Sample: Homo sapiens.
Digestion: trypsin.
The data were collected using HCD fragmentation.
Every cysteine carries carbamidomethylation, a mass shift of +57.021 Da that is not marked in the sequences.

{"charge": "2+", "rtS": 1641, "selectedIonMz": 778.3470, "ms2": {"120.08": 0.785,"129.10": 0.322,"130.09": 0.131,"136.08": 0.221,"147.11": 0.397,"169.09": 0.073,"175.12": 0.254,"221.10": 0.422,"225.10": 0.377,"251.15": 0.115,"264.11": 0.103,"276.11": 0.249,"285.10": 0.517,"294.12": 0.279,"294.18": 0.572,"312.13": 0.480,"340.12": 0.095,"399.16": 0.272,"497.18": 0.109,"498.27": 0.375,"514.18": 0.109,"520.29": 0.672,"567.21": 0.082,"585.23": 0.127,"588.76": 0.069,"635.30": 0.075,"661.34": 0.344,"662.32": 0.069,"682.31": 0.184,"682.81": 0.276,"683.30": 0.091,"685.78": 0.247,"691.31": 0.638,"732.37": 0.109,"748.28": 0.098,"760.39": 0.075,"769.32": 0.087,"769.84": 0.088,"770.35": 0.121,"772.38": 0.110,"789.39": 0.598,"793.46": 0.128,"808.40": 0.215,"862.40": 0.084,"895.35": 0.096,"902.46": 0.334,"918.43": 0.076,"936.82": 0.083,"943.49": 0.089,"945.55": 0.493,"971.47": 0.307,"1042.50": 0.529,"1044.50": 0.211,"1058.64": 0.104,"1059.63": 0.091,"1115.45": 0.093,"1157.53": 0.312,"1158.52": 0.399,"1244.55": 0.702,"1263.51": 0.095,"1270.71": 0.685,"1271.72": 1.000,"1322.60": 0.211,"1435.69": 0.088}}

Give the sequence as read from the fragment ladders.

The neutral mass is 1554.679 Da for the 2+ precursor at m/z 778.3470.

y series, C-terminal residue first, counted from water plus a proton (19.018):
y1 147.11: +128.09 = K
y2 294.18: +147.07 = F
y4 498.27: +204.09 = a gap (could be F + G, in either order)
y5 661.34: +163.07 = Y
y6 808.40: +147.06 = F
y7 971.47: +163.07 = Y
y8 1042.50: +71.03 = A
y9 1157.53: +115.03 = possibly D
y10 1244.55: +87.02 = S
How far from the last y ion to MH+? 311.14 = a gap that this step does not resolve

b ladder, read from the N-terminal end, beginning with a proton (1.007):
b? 312.13: +311.12 = a gap that this step does not resolve
b? 399.16: +87.03 = S
b? 514.18: +115.02 = possibly D
b? 585.23: +71.05 = A
b? 748.28: +163.05 = Y
b? 895.35: +147.07 = F
b? 1115.45: +220.10 = a gap (could be G + Y, in either order)
Mass difference, last b ion to MH+ minus H2O: 422.23 = a gap that this step does not resolve

The complement of y 498.27 lies 57.03 from b 1115.45: G
The complement of y 294.18 lies 147.06 from b 1115.45: F

What the steps support is {311.12}S{115.02}AYFYGFFK; they leave the rest open.

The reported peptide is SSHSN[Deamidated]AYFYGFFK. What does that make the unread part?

SSH weighs 311.123, for the gap of 311.12.
N[Deamidated] weighs 115.027, for the gap of 115.02.
The peptide's calculated mass is 1554.678 Da.

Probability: 99%
Ion assignments: 147.11 (y1); 294.18 (y2); 498.27 (y4); 661.34 (y5); 808.40 (y6); 971.47 (y7); 1042.50 (y8); 1157.53 (y9); 1244.55 (y10); 691.31 (y11²⁺); 312.13 (b3); 399.16 (b4); 514.18 (b5); 585.23 (b6); 748.28 (b7); 895.35 (b8); 1115.45 (b10); 129.10 (y1-H2O); 130.09 (y1-NH3); 682.31 (y11-H2O²⁺); 294.12 (b3-H2O); 567.21 (b6-H2O); 769.84 (precursor-NH3²⁺); 225.10 (internal-SH); 340.12 (internal-HSN[Deamidated]); 120.08 (Imm-F); 136.08 (Imm-Y); 682.81 (y11-H2O²⁺+i); 770.35 (precursor-NH3²⁺+i)